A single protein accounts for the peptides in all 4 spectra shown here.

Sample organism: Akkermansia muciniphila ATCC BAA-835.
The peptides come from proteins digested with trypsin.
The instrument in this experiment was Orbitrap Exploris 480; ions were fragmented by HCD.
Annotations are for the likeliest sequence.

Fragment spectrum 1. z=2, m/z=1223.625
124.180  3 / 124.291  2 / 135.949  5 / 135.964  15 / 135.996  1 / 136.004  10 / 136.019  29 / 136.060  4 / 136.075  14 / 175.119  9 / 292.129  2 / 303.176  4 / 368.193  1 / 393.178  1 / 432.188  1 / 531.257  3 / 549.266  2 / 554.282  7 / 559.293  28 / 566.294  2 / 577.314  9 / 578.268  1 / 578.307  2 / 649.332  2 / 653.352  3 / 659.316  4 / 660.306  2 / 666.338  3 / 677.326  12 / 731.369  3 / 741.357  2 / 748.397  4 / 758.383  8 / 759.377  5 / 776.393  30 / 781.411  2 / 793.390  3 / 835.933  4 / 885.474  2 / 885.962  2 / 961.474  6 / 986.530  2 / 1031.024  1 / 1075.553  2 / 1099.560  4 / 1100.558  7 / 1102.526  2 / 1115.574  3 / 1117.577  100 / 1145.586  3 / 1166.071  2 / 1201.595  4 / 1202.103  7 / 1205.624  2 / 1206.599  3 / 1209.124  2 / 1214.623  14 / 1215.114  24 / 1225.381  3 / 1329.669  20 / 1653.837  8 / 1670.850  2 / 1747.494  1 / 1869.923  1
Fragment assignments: 1117.577 y10; 776.393 b8; 1215.114 precursor-NH3(2+); 1329.669 b13; 136.075 immonium Y; 677.326 b7; 577.314 y5; 175.119 y1; 758.383 b8-H2O; 1100.558 y10-NH3; 554.282 internal PLEVD; 835.933 y15(2+); 748.397 a8; 659.316 b7-H2O; 1099.560 y10-H2O; 793.390 y7; 1115.574 b11; 531.257 b6-H2O; 666.338 y12(2+); 1145.586 y21(2+); 1670.850 y15; 885.474 y16(2+); 660.306 b7-NH3; 549.266 b6; 649.332 a7; 986.530 b10; 292.129 internal YQ; 393.178 internal TYQ; 368.193 b5-H2O; 1869.923 b18; 1031.024 y18(2+)
Ranking:
  VGGATYQVPLEVDPARSESLAMR (confidence 99%)

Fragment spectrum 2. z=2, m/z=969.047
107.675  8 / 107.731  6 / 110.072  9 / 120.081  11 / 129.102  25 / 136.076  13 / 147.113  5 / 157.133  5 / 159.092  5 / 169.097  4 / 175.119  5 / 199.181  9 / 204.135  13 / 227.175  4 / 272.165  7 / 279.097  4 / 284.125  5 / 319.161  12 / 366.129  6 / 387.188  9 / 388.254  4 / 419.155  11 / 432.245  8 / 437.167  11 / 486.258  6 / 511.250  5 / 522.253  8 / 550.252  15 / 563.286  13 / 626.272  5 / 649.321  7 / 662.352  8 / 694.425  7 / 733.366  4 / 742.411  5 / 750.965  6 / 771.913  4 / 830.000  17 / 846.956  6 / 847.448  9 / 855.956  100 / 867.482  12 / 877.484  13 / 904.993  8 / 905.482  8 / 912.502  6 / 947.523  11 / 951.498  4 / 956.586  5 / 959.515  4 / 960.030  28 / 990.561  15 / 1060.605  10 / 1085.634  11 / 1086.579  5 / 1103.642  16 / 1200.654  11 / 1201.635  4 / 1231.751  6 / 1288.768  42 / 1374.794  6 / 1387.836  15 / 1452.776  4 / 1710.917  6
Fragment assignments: 1288.768 y12; 960.030 precursor-H2O(2+); 129.102 y1-H2O; 830.000 y16(2+); 1103.642 y10; 550.252 b5; 1387.836 y13; 990.561 y9; 204.135 y2; 877.484 y8; 563.286 y5; 136.076 immonium Y; 867.482 b16(2+); 319.161 y3; 419.155 b4-H2O; 947.523 b9; 1085.634 y10-H2O; 437.167 b4; 1060.605 b10; 199.181 internal LI-CO; 387.188 internal DSAL; 432.245 y4; 662.352 y6; 522.253 a5; 694.425 y13(2+); 649.321 b6; 1231.751 y11; 366.129 b3; 1374.794 b13; 750.965 y14(2+); 147.113 y1; 227.175 internal LI; 279.097 b2
Ranking:
  YDSALVGKLISKVMLDGK (confidence 99%)

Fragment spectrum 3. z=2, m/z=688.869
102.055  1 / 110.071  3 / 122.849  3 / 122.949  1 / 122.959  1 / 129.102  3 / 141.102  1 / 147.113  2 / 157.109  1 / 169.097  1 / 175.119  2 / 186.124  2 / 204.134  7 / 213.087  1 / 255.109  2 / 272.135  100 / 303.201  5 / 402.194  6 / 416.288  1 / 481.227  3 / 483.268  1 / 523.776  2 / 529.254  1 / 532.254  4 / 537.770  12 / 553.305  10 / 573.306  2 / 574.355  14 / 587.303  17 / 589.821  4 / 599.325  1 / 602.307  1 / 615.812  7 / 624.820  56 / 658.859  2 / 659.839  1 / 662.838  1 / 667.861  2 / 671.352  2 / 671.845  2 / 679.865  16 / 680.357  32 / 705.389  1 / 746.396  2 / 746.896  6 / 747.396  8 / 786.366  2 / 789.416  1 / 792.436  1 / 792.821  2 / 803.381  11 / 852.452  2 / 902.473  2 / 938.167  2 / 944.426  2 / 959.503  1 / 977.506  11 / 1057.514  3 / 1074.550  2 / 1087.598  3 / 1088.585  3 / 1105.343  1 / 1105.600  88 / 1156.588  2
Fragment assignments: 272.135 b2; 1105.600 y10; 680.357 precursor-NH3(2+); 587.303 b10(2+); 679.865 precursor-H2O(2+); 574.355 y6; 537.770 b9(2+); 803.381 b6; 553.305 y10(2+); 615.812 b11(2+); 204.134 y2; 402.194 b6(2+); 303.201 y3; 532.254 internal DPRY; 1057.514 b9-NH3; 1088.585 y10-NH3; 481.227 b8(2+); 129.102 y1-H2O; 1087.598 y10-H2O; 255.109 b2-NH3; 186.124 y2-H2O; 147.113 y1; 944.426 b8-NH3; 852.452 y8; 416.288 y4; 602.307 y11-NH3(2+); 213.087 internal DP; 529.254 b9-NH3(2+)
Ranking:
  RDPRYDSALVGK (confidence 99%)

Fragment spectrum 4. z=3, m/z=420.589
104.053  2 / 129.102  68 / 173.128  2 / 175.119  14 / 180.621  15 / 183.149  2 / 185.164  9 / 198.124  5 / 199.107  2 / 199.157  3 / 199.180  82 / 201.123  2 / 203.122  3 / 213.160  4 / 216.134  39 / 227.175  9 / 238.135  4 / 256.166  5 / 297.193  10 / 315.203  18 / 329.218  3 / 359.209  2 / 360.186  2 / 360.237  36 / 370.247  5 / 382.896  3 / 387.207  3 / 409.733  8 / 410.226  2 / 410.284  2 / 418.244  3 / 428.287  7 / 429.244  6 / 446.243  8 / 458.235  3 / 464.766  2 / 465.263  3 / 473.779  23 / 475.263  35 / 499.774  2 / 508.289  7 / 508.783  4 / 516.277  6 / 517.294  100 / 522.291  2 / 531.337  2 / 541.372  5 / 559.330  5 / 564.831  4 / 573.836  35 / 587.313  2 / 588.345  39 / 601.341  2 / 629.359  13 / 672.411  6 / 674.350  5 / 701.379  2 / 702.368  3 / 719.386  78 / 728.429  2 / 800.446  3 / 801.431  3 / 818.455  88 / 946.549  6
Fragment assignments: 517.294 y9(2+); 818.455 y7; 199.180 a2; 719.386 y6; 588.345 y5; 216.134 internal SK; 360.237 y3; 573.836 y10(2+); 475.263 y4; 473.779 y8(2+); 315.203 internal SKV; 180.621 y3(2+); 175.119 y1; 297.193 internal SKV-H2O; 227.175 b2; 446.243 internal SKVM; 409.733 y7(2+); 428.287 internal ISKV; 508.289 y9-H2O(2+); 672.411 b6; 946.549 y8; 541.372 b5; 198.124 internal SK-H2O; 508.783 y9-NH3(2+); 564.831 y10-H2O(2+); 238.135 y4(2+); 465.263 y8-NH3(2+); 800.446 y7-H2O; 329.218 internal ISK; 801.431 y7-NH3; 382.896 y10(3+); 458.235 y4-NH3; 359.209 internal KVM; 104.053 immonium M; 701.379 y6-H2O; 173.128 internal IS-CO; 201.123 internal IS
Ranking:
  LISKVMLDGKR (confidence 99%)
Likely co-fragmented peptide: LVISPQGK, 2+, precursor 421.26. Ions: 213.160 b2; 429.244 y4; 516.277 y5; 629.359 y6; 728.429 y7

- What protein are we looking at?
  Small ribosomal subunit protein uS7 (rpsG, B2UMU3).

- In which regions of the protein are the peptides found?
  RDPRYDSALVGK (14-25), YDSALVGKLISKVMLDGK (18-35), LISKVMLDGKR (26-36), VGGATYQVPLEVDPARSESLAMR (81-103).

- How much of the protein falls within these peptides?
  29% of the protein: 46 of 157 residues.